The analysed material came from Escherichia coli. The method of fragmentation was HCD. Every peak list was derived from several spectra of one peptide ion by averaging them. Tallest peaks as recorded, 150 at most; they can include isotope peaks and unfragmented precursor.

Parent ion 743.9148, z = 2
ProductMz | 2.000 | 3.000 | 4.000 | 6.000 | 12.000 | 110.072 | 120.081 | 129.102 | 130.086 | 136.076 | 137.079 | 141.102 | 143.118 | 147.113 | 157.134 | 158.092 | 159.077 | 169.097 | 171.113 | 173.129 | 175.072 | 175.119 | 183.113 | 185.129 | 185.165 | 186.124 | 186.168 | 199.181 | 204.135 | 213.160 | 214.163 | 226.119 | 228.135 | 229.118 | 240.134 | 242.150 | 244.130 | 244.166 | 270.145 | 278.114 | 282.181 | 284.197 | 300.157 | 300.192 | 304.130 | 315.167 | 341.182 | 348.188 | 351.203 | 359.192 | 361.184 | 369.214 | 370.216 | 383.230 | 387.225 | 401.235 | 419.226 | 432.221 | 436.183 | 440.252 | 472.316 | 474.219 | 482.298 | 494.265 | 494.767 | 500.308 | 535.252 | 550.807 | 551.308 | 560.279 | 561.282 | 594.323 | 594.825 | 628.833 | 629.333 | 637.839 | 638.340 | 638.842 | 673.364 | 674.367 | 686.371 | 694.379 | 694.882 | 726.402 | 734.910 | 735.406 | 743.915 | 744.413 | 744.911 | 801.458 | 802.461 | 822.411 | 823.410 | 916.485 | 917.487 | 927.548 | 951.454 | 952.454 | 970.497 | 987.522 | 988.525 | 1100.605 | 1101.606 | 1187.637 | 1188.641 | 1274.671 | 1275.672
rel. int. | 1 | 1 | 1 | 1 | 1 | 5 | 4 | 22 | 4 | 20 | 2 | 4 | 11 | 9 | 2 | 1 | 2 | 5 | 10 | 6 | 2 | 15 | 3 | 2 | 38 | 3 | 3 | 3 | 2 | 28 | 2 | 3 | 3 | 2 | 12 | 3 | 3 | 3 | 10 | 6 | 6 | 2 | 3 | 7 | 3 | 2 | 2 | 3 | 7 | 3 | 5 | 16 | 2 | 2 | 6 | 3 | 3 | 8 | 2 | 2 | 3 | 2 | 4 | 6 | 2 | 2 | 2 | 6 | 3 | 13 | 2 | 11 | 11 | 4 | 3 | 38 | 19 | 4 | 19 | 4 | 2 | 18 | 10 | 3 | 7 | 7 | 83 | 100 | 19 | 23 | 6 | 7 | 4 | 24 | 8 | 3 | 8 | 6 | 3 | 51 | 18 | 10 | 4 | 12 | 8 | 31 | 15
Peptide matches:
- VLSSIADKLQAGER - almost certain, 99%
Modified residues: none | Matched intensity: 78% | Backbone bonds with an ion: 12 of 13
Annotation: 175.119 y1; 361.184 y3; 432.221 y4; 560.279 y5; 673.364 y6; 801.458 y7; 401.235 y7^2; 916.485 y8; 987.522 y9; 494.265 y9^2; 1100.605 y10; 550.807 y10^2; 1187.637 y11; 594.323 y11^2; 1274.671 y12; 637.839 y12^2; 694.379 y13^2; 213.160 b2; 300.192 b3; 387.225 b4; 500.308 b5; 686.371 b7; 927.548 b9; 158.092 y1-NH3; 970.497 y9-NH3; 628.833 y12-H2O^2; 282.181 b3-H2O; 369.214 b4-H2O; 482.298 b5-H2O; 185.165 a2; 472.316 a5; 734.910 parent-H2O^2; 735.406 parent-NH3^2; 743.915 parent^2; 157.134 int IA-CO; 175.072 int SS; 185.129 int IA; 242.150 int LQ; 244.130 int DK; 300.157 int IAD; 315.167 int ADK; 359.192 int SSIA; 186.168 a2 isotope; 214.163 b2 isotope; 370.216 b4-H2O isotope; 494.767 y9^2 isotope; 551.308 y10^2 isotope; 561.282 y5 isotope; 594.825 y11^2 isotope; 629.333 y12-H2O^2 isotope; 638.340 y12^2 isotope; 638.842 y12^2 2nd isotope; 674.367 y6 isotope; 694.882 y13^2 isotope; 744.413 parent^2 isotope; 744.911 parent^2 2nd isotope; 802.461 y7 isotope; 917.487 y8 isotope; 988.525 y9 isotope; 1101.606 y10 isotope; 1188.641 y11 isotope; 1275.672 y12 isotope